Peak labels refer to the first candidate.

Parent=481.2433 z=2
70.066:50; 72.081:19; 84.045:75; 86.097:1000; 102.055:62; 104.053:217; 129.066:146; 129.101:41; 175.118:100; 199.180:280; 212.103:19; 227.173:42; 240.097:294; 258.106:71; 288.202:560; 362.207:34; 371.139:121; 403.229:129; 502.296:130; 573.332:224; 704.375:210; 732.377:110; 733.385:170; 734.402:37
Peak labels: 175.118 = y1 +R, 288.202 = y2 +I, 403.229 = y3 +D, 502.296 = y4 +V, 573.332 = y5 +A, 704.375 = y6 +M, 258.106 = b2 +EQ, 240.097 = b2-H2O, 371.139 = b3-H2O, 102.055 = a1, 72.081 = immonium V, 84.045 = immonium E-H2O, 86.097 = immonium L/I, 104.053 = immonium M
Top hit: EQMAVDIR
ID confidence: 99%
Elemental formula: C39H68N12O14S
Theoretical neutral mass: 960.4699 Da
Mass error: +2.3 ppm
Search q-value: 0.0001
Protein's organism: Pseudomonas putida
Neutral mass: 960.472 Da
Order not fixed by the main ion series: E1-Q2

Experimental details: Sample from Pseudomonas putida KT2440. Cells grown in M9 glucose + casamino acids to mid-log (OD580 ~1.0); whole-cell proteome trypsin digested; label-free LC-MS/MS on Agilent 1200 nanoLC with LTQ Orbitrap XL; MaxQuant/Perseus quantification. Recorded for this sample: strain: PaW85 (KT2440 isogenic); material: whole cells; genotype: wild type; medium: M9 glucose + casamino acids; time: mid-log phase. The peptides come from proteins digested with trypsin. The peptides were measured on LTQ Orbitrap XL.